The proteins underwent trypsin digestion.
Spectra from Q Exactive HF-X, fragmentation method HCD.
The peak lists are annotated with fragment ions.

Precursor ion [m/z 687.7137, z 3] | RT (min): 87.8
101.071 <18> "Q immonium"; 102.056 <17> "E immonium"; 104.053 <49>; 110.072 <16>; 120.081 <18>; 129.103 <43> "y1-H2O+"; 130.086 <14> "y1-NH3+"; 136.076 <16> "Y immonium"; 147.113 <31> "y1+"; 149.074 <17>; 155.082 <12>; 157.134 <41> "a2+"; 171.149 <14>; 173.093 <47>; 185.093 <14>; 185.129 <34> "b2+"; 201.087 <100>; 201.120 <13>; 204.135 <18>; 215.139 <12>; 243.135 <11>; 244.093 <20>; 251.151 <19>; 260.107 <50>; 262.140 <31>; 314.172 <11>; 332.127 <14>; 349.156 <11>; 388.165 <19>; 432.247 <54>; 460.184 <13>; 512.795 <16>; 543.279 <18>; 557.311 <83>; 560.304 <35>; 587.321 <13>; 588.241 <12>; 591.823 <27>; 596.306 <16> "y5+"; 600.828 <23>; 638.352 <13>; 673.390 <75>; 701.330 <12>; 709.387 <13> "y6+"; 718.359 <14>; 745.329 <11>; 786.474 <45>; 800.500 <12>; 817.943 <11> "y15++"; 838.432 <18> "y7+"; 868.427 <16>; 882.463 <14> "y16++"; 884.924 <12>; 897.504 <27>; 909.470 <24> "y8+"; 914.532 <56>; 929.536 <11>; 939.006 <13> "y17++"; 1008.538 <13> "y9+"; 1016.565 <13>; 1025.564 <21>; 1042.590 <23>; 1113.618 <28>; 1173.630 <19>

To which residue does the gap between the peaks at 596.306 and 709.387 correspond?
The gap comes to 113.081. The residue that fits is leucine or isoleucine (L/I), residue mass 113.084.

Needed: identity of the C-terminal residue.
K = lysine.

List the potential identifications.
ALIEAEKVAQVAEITYGQK [99%]
Likely co-fragmented peptide: AEMQQILQGLDK, 2+, precursor 687.36. Ions: 201.087: b2+ | 262.140: y2+ | 332.127: b3+ | 432.247: y4+ | 460.184: b4+ | 560.304: y5+ | 673.390: y6+ | 701.330: b6+ | 786.474: y7+ | 914.532: y8+ | 1042.590: y9+ | 1173.630: y10+